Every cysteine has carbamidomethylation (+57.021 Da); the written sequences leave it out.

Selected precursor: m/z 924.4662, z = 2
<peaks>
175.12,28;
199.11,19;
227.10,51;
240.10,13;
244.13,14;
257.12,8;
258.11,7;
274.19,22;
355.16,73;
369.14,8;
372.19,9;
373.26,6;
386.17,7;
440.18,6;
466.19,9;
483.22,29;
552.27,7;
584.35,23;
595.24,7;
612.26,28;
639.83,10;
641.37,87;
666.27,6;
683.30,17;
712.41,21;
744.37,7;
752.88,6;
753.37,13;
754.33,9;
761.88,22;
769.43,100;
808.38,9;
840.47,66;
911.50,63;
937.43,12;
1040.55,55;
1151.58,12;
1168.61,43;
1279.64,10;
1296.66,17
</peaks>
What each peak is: 769.43 y8, 641.37 y6, 355.16 internal-PEQ, 840.47 y9, 911.50 y10, 1040.55 y11, 227.10 internal-PE, 1168.61 y12, 483.22 internal-PEQQ, 612.26 internal-PEQQE, 175.12 y1, 584.35 y5, 761.88 y15^2, 274.19 y2, 712.41 y7, 199.11 internal-TP, 683.30 internal-PEQQEA, 1296.66 y13, 240.10 internal-EQ-H2O, 753.37 y15-NH3^2, 937.43 b8, 1151.58 y12-NH3, 1279.64 y13-NH3, 639.83 y13-H2O^2, 808.38 b7, 257.12 internal-QQ, 386.17 internal-EQQ, 258.11 internal-EQ, 552.27 b5, 373.26 y3, 752.88 y15-H2O^2
Leading candidate: [-17.0265]-QLTPEQQEAAGAGPNVVR
Match confidence: 99%
Mods: cyclisation to pyroglutamate on the N-terminus | Error: +0.3 ppm | Share of listed intensity explained: 92% | Organism: Ruegeria pomeroyi | Observed mass: 1846.918 Da

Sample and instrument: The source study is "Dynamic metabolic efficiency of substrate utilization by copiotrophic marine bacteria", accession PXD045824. Organisms in this study: Alteromonas macleodii and Ruegeria pomeroyi DSS-3. Sample details: strain: DSS-3; material: cells; medium: glucose + acetate. Enzyme used for proteolysis: trypsin. Spectrometer: Orbitrap Fusion.